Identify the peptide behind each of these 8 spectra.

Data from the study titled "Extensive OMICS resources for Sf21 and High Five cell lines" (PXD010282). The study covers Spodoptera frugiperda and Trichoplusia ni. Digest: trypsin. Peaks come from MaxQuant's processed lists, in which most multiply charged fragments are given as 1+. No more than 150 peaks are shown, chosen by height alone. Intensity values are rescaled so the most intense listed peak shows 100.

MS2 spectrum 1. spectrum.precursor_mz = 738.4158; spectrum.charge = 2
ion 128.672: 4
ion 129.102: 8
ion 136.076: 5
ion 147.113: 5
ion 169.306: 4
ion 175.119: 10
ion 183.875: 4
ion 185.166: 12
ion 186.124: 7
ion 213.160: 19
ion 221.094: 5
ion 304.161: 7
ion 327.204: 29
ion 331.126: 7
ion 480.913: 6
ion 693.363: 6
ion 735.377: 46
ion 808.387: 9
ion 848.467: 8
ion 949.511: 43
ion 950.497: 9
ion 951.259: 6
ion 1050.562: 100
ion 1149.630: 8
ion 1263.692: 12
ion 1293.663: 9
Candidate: VLNVTTIGTSAMLR (very strong)
Precursor error: -0.5 ppm | Matched intensity: 71% | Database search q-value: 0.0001 | Protein match: Mitochondrial proton/calcium exchanger protein (LOC113505418, A0A7E5WUE1) | Residues: 294-307
Interpreted peaks: 175.119 = y1; 185.166 = a2; 213.160 = b2; 327.204 = b3; 735.377 = y7; 848.467 = y8; 949.511 = y9; 1050.562 = y10; 1149.630 = y11

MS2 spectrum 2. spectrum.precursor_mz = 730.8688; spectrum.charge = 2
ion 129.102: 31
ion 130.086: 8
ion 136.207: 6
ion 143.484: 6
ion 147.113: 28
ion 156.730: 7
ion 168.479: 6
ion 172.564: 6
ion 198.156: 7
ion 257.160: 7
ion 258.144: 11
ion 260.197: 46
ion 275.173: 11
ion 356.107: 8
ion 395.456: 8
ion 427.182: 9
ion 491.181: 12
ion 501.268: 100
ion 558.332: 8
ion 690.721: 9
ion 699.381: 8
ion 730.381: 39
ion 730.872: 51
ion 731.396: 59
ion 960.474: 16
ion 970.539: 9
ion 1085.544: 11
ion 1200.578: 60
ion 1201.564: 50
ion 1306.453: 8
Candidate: IDDM[Oxidation]IKLDPEQK (strong)
Precursor error: +0.1 ppm | Matched intensity: 44% | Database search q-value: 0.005 | Protein match: T-complex protein 1 subunit alpha (LOC113496858, A0A7E5VV65) | Residues: 530-541
Interpreted peaks: 129.102 = y1-H2O; 130.086 = y1-NH3; 147.113 = y1; 257.160 = y2-H2O; 258.144 = y2-NH3; 275.173 = y2; 427.182 = b4-CH4SO; 491.181 = b4; 501.268 = y4; 730.872 = precursor 2+; 960.474 = b8

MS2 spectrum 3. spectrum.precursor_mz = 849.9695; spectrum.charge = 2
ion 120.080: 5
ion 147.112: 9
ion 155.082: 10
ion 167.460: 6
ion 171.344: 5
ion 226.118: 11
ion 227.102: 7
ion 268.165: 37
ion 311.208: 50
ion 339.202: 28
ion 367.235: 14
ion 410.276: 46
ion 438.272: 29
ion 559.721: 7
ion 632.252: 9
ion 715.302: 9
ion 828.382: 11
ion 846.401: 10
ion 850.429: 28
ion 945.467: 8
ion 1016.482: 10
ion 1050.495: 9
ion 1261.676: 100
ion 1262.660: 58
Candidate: APGLVPEEEFTLVAVK (strong)
Precursor error: +0.3 ppm | Matched intensity: 66% | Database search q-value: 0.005 | Protein match: receptor protein-tyrosine kinase (LOC113494971, A0A7E5VM97) | Residues: 368-383
Interpreted peaks: 120.080 = Imm-F; 147.112 = y1; 226.118 = b3; 268.165 = internal PGL; 311.208 = a4; 339.202 = b4; 367.235 = internal PGLV; 410.276 = a5; 438.272 = b5; 632.252 = internal PEEEF; 1261.676 = y11

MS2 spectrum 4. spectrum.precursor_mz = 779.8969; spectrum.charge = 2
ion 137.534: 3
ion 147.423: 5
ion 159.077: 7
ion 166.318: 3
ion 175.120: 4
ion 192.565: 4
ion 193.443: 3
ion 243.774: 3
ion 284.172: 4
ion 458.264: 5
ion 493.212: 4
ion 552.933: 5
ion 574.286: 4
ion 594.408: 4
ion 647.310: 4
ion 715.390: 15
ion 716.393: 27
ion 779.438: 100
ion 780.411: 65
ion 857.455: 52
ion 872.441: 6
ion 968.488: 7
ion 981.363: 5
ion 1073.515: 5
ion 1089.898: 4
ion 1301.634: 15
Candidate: SAVSTQQPLSFEHK (strong)
Precursor error: +0.3 ppm | Matched intensity: 26% | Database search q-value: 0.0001 | Protein match: Rho GTPase-activating protein conundrum isoform X1 (LOC113496446, A0A7E5VT40) | Residues: 313-326
Interpreted peaks: 159.077 = b2; 284.172 = y2; 574.286 = b6; 647.310 = y5; 857.455 = y7; 968.488 = y8-NH3; 1301.634 = y11

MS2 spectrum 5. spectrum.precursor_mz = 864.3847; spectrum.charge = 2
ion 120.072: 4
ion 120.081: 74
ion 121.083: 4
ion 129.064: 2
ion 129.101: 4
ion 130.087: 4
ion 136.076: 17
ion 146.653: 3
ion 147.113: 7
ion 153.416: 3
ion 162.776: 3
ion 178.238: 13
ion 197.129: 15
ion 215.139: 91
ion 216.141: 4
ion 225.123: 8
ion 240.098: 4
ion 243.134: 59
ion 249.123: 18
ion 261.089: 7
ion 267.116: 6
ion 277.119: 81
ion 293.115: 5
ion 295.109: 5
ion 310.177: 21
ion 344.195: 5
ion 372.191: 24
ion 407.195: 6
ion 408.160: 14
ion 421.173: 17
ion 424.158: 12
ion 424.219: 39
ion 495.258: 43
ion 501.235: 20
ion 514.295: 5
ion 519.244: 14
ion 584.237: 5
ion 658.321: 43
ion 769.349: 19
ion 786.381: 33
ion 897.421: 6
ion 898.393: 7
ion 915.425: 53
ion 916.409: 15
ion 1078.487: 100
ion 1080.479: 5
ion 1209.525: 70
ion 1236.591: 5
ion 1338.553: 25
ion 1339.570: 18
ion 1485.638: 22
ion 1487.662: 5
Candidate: ELFEMYEQYANYK (very strong)
Precursor error: -0.0 ppm | Matched intensity: 89% | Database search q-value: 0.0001 | Protein match: Uncharacterized protein LOC113501666 (LOC113501666, A0A7E5WDB2) | Residues: 153-165
Interpreted peaks: 120.081 = Imm-F; 121.083 = Imm-F iso1; 129.101 = y1-H2O; 130.087 = y1-NH3; 136.076 = Imm-Y; 147.113 = y1; 215.139 = a2; 216.141 = a2 iso1; 225.123 = b2-H2O; 243.134 = b2; 249.123 = internal FE-CO; 261.089 = internal EM; 267.116 = internal MY-CO; 277.119 = internal FE; 293.115 = internal YE; 295.109 = internal MY; 310.177 = y2; 372.191 = b3-H2O; 407.195 = y3-NH3; 408.160 = internal FEM; 421.173 = internal YEQ; 424.219 = y3; 495.258 = y4; 501.235 = b4-H2O; 519.244 = b4; 584.237 = internal YEQY; 658.321 = y5; 769.349 = y6-NH3; 786.381 = y6; 897.421 = y7-H2O; 898.393 = y7-NH3; 915.425 = y7; 1078.487 = y8; 1209.525 = y9; 1338.553 = y10; 1485.638 = y11

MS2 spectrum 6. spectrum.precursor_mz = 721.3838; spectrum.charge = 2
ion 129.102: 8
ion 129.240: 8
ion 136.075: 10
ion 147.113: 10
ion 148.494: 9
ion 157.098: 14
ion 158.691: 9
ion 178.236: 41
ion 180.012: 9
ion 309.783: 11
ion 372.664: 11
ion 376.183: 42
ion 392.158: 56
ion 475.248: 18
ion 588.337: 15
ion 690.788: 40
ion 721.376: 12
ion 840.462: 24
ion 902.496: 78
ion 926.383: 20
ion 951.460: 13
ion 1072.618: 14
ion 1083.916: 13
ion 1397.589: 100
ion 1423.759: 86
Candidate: QGPSGISVQLVNDK (strong)
Precursor error: -2.9 ppm | Matched intensity: 25% | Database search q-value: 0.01 | Protein match: Nodal modulator 3 (LOC113501382, A0A7E5WC73) | Residues: 134-147
Interpreted peaks: 129.102 = y1-H2O; 147.113 = y1; 376.183 = y3; 475.248 = y4; 588.337 = y5; 902.496 = y8

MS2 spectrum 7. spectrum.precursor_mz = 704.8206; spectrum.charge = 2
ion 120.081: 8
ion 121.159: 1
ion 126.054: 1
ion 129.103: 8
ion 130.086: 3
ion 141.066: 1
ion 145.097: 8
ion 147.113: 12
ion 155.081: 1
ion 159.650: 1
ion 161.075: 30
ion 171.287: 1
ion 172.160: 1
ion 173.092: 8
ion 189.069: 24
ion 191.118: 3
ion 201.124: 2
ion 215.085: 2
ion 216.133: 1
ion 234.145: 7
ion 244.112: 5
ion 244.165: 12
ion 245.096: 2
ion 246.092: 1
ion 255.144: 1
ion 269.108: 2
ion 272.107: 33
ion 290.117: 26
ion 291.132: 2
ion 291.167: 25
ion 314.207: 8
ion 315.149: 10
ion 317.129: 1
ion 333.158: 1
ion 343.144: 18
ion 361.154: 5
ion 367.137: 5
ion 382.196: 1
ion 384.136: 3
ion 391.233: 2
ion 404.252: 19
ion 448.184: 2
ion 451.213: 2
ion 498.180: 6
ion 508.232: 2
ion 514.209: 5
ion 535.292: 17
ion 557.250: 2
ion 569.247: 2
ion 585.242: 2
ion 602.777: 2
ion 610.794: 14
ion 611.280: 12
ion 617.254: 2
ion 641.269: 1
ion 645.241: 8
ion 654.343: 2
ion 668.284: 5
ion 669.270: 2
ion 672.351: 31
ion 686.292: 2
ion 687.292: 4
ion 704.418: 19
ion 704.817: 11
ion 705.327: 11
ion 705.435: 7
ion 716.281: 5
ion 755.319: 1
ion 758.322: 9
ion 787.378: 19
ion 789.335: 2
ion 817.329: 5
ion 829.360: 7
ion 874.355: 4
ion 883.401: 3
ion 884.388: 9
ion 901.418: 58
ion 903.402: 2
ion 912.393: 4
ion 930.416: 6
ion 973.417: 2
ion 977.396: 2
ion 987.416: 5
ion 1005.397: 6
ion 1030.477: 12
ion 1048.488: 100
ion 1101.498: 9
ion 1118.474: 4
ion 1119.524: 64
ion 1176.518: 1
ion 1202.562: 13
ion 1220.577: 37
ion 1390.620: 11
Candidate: GMTAFNDHMLGSK (very strong)
Precursor error: -0.6 ppm | Matched intensity: 76% | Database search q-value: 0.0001 | Protein match: Translation initiation factor eIF2B subunit gamma (LOC113502516, A0A7E5WIE9) | Residues: 281-293
Interpreted peaks: 120.081 = Imm-F; 129.103 = y1-H2O; 130.086 = y1-NH3; 145.097 = internal TA-CO; 147.113 = y1; 155.081 = internal TA-H2O; 161.075 = a2; 173.092 = internal TA; 189.069 = b2; 216.133 = y2-H2O; 234.145 = y2; 269.108 = internal HM; 272.107 = b3-H2O; 290.117 = b3; 291.167 = y3; 333.158 = a4; 343.144 = b4-H2O; 361.154 = b4; 367.137 = internal NDH; 384.136 = internal DHM; 404.252 = y4; 448.184 = internal AFND; 451.213 = y8 2+; 498.180 = internal NDHM; 514.209 = internal FNDH; 535.292 = y5; 610.794 = y11 2+; 654.343 = y6-H2O; 672.351 = y6; 704.817 = precursor 2+; 787.378 = y7; 874.355 = b8; 883.401 = y8-H2O; 884.388 = y8-NH3; 901.418 = y8; 977.396 = a9; 1005.397 = b9; 1030.477 = y9-H2O; 1048.488 = y9; 1118.474 = b10; 1119.524 = y10; 1202.562 = y11-H2O; 1220.577 = y11

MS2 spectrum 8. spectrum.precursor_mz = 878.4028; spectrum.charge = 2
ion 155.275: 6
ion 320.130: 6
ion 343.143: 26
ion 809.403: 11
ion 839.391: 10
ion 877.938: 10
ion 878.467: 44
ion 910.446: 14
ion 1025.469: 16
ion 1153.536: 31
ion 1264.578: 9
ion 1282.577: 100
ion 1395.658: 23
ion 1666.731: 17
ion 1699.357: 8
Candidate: MTQIEQDTFEMQVR (strong)
Precursor error: -3.2 ppm | Matched intensity: 69% | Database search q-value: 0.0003
Interpreted peaks: 343.143 = b3-H2O; 809.403 = y6; 910.446 = y7; 1025.469 = y8; 1153.536 = y9; 1264.578 = y10-H2O; 1282.577 = y10; 1395.658 = y11